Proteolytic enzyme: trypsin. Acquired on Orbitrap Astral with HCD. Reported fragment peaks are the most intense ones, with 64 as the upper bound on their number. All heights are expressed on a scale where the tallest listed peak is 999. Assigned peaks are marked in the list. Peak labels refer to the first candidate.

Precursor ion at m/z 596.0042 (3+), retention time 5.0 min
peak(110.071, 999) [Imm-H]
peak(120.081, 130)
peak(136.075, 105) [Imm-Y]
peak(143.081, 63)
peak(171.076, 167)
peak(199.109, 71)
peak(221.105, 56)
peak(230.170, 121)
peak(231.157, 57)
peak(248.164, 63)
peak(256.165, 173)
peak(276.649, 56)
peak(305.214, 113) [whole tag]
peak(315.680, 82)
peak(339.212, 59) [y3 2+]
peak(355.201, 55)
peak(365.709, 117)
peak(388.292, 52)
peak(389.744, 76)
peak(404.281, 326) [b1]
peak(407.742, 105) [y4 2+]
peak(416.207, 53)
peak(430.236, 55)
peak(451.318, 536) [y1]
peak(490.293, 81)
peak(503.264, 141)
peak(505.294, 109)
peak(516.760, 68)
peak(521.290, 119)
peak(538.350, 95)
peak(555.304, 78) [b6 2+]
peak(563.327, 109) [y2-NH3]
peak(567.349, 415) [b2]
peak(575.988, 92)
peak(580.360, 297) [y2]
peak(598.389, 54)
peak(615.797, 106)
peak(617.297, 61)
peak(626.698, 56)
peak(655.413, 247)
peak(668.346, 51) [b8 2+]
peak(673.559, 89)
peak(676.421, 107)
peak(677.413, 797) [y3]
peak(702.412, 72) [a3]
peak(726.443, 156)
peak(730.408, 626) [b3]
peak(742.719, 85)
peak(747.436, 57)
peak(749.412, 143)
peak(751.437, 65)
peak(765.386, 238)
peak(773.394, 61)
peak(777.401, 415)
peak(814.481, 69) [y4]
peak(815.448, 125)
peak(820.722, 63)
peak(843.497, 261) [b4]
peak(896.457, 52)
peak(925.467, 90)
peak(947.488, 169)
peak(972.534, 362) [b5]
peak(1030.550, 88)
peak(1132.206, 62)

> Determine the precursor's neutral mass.
1784.991 Da, calculated as (m/z − 1.00728) × 3.

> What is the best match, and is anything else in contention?
[TMTpro]-VYYLEHPEK[TMTpro]
Estimated confidence: secure